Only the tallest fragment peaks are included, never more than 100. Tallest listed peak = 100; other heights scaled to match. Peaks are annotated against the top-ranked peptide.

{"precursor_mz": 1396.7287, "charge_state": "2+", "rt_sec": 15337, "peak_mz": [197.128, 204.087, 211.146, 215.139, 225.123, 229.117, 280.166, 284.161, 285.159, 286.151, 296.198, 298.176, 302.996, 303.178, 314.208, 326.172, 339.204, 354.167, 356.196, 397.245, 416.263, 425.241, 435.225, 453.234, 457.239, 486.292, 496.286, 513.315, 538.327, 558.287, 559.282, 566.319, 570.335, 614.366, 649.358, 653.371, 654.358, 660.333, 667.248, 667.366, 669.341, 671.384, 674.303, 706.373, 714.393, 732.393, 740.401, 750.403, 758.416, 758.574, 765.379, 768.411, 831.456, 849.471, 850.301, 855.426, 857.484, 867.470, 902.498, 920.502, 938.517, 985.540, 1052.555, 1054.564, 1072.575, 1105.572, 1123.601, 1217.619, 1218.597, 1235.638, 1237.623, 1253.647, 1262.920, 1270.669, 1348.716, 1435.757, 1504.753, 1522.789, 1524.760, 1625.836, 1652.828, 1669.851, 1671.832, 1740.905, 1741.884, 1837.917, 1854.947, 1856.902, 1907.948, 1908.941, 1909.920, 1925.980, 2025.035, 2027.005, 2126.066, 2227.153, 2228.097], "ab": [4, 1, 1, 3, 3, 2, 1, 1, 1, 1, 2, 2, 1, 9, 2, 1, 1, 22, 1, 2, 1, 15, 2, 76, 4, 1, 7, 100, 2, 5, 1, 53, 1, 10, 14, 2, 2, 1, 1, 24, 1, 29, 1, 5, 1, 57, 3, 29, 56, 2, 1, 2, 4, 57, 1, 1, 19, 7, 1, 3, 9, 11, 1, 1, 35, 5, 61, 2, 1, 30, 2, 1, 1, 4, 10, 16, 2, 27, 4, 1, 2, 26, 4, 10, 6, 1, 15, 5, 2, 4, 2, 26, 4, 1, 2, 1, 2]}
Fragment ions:
197.13: a2
211.15: int PL
215.14: int LT
225.12: b2
229.12: int EV
286.15: y2-NH3
296.20: int VLT-H2O
303.18: y2
314.21: int VLT
326.17: a3
339.20: int PLQ
354.17: b3
356.20: int VANA
416.26: y3
425.24: a4
435.23: b4-H2O
453.23: b4
496.29: y4-NH3
513.32: y4
538.33: a5
566.32: b5
614.37: y5
649.36: b6-H2O
653.37: y6-H2O
654.36: y6-NH3
667.37: b6
671.38: y6
740.40: y7-H2O
750.40: b7-H2O
758.42: y7
768.41: b7
849.47: b8-H2O
857.48: y8
920.50: b9-H2O
938.52: b9
985.54: y9
1052.56: b10
1054.56: y10-H2O
1072.58: y10
1123.60: b11
1217.62: y11-H2O
1235.64: y11
1253.65: b12-NH3
1270.67: b12
1348.72: y12
1435.76: y13
1522.79: y14
1652.83: y15-NH3
1669.85: y15
1740.91: y16
1837.92: y17-NH3
1854.95: y17
1907.95: y18-H2O
1908.94: y18-NH3
1925.98: y18
2025.04: y19
2126.07: y20
2227.15: y21
Ranked matches:
1. [-17.0265]-QIEVLTTVANAFSSLYSQVSGTPLQR (high, 99%)
Mods: cyclisation to pyroglutamate on the N-terminus
Chemical formula: C124H198N32O41
Calculated mass: 2791.4392 Da
Precursor error: +1.3 ppm
Precursor neutral mass: 2791.443 Da
Order taken from the database: Q1-I2, Q25-R26

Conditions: Source organism: Homo sapiens. The sample: material: cell line; strain: OVCAR5. Digestion was done with trypsin. Note that fragmentation was by HCD.